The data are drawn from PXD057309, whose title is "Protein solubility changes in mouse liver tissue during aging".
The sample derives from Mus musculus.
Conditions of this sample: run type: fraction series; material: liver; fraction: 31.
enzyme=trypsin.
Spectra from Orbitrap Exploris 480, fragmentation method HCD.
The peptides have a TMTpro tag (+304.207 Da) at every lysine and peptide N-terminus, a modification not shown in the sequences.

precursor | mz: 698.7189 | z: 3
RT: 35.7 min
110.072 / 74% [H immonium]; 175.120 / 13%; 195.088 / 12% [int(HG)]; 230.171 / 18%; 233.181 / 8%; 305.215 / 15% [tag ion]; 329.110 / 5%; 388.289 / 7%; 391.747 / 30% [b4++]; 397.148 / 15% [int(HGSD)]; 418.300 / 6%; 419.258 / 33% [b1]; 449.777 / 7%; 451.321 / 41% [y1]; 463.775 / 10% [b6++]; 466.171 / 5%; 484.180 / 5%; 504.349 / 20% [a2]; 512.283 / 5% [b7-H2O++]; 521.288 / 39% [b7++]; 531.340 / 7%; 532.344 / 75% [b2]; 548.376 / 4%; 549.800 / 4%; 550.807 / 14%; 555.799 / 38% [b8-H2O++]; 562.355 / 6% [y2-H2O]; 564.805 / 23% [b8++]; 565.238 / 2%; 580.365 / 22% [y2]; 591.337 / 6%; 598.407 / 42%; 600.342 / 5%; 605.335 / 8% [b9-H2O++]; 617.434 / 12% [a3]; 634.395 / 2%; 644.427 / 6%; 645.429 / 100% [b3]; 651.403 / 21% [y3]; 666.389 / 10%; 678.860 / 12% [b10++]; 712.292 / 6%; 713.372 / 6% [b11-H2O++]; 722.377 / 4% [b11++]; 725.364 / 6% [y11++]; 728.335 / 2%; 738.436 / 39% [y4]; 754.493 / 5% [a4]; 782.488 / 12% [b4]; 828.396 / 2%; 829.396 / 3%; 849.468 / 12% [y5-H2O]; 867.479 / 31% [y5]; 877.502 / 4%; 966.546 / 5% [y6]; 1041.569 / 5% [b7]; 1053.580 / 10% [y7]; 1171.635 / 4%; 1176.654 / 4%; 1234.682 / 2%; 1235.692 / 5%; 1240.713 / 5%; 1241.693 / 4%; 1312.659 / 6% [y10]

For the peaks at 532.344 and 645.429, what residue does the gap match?
Peak-to-peak difference 113.085; matches leucine or isoleucine (L/I), residue mass 113.084.

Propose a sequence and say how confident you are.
{"NIIHGSDSVESAEK": "confident"}

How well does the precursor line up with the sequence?
The calculated m/z is 698.7156, so the error is +4.7 ppm.

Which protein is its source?
Nucleoside diphosphate kinase B (Nme2, Q01768), residues 115 to 128 (other genes whose proteins hold it: 1).

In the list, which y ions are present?
y1, y2, y3, y4, y5, y6, y7, y10 and y11.

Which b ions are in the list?
b1, b2, b3, b4, b6, b7, b8, b10 and b11.